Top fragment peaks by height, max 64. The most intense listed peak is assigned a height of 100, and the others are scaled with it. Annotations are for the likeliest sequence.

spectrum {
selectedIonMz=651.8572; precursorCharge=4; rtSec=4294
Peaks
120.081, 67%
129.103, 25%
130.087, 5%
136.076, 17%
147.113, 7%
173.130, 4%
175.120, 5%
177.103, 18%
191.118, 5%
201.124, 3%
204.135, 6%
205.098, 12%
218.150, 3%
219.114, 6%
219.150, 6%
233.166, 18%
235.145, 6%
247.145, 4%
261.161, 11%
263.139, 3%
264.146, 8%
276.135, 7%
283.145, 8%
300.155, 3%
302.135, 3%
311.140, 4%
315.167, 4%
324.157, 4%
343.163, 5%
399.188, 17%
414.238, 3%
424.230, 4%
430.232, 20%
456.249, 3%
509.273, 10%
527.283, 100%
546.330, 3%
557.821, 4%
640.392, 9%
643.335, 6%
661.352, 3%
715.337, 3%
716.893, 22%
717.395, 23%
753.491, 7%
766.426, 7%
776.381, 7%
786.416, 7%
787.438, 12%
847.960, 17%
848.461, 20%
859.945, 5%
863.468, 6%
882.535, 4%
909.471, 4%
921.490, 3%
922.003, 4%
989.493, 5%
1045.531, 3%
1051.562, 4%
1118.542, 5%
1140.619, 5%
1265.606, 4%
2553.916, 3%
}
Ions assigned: {"y1+ +K": 147.113, "y2+ +G": 204.135, "y4+ +PE": 430.232, "y5+ +P": 527.283, "y5++": 264.146, "y7+ +FI": 787.438, "b4+": 414.238, "b7+ +ILL": 753.491, "b8+ +E": 882.535, "b10+ +EE": 1140.619, "b14++": 786.416, "b15++ +F": 859.945, "y1-H2O+": 129.103, "y1-NH3+": 130.087, "y3-H2O+": 315.167, "y5-H2O+": 509.273, "FV-CO internal": 219.150, "FI-CO internal": 233.166, "FV internal": 247.145, "FI internal": 261.161, "GEI internal": 300.155, "PPE internal": 324.157, "imm. F": 120.081}
Candidate sequences:
* VKGEILLEEEKSTDFVFIPPEGK (prob. 90%)
Formula: C120H190N26O38; Precursor error: +10.1 ppm; Explained intensity: 54%; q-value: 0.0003; Source protein: Telomere-associated protein RIF1 (RIF1, Q5UIP0); Residues: 1035-1057; Taxon: Homo sapiens; Measured neutral mass: 2603.400 Da

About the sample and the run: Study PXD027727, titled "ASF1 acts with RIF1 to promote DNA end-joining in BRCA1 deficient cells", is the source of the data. The sample comes from Homo sapiens. Sample conditions: strain: HEK293T; material: cells; genotype: SFB tag knock-in at endogenous RIF1 N-terminus; treatment: bait: SFB-RIF1; extract: chromatin fraction, tandem affinity purification. Digestion enzyme: trypsin. Precursors were fragmented using HCD; instrument: Q Exactive HF.